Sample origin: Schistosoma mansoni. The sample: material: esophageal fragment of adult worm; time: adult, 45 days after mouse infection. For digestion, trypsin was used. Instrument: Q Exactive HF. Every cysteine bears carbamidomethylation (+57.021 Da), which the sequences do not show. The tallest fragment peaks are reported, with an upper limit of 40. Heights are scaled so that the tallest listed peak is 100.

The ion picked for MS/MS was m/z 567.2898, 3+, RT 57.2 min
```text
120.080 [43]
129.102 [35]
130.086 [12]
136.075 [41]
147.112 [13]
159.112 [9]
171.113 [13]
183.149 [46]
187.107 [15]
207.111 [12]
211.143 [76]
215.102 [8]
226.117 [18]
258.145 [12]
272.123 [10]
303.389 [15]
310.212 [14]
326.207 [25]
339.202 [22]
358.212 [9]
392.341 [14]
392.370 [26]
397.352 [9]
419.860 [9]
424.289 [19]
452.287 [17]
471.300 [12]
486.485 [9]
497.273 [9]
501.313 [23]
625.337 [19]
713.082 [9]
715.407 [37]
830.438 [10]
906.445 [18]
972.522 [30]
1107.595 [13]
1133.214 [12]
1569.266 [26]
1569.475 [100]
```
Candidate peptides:
1. SAINDGANEIDVVINR | 60%
Ion assignments: {"358.212": "y6²⁺", "501.313": "y4", "715.407": "y6"}